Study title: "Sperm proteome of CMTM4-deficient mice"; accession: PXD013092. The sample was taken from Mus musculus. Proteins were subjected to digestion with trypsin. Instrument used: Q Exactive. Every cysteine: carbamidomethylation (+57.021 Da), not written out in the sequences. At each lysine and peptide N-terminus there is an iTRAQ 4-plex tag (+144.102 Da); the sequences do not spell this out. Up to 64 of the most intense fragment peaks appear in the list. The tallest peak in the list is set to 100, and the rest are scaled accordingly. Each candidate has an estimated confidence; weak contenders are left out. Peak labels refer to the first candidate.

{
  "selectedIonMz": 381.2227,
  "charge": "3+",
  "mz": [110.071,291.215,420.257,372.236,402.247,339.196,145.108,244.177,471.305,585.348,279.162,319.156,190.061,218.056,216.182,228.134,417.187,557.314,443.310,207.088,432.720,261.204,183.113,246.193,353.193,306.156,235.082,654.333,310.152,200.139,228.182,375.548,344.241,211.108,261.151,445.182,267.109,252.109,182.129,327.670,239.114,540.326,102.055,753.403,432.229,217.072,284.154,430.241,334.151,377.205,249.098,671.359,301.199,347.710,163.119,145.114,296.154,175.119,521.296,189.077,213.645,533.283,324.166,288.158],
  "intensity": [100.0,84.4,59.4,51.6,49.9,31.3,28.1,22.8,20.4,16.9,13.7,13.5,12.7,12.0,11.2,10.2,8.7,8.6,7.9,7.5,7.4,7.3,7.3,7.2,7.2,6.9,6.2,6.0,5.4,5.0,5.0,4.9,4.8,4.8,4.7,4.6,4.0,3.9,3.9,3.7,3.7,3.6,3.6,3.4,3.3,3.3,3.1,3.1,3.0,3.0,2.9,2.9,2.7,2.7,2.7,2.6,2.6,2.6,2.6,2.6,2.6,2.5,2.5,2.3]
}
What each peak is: 291.22 is y1, 420.26 is y2, 557.31 is y3, 279.16 is y3++, 671.36 is y4, 244.18 is b1, 372.24 is b2, 471.31 is b3, 585.35 is b4, 402.25 is y2-H2O, 654.33 is y4-NH3, 327.67 is y4-NH3++, 753.40 is y5-NH3, 377.21 is y5-NH3++, 353.19 is b5-NH3++, 216.18 is a1, 344.24 is a2, 443.31 is a3, 375.55 is precursor-NH3+++, 200.14 is internal QV-CO, 228.13 is internal QV, 239.11 is internal HE-CO, 249.10 is internal HE-H2O, 252.11 is internal NH, 267.11 is internal HE, 102.06 is imm(E), 110.07 is imm(H), 145.11 is whole tag
Possible identities: {"VQVNHEK": "near certain"}
Formula: C44[13C]6H84N14[15N]2O14
Calculated monoisotopic mass: 1140.6495 Da
Share of listed intensity explained: 72%
Bond coverage: 6 of 6
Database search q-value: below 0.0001
Taxon: Mus musculus
Observed mass: 1140.646 Da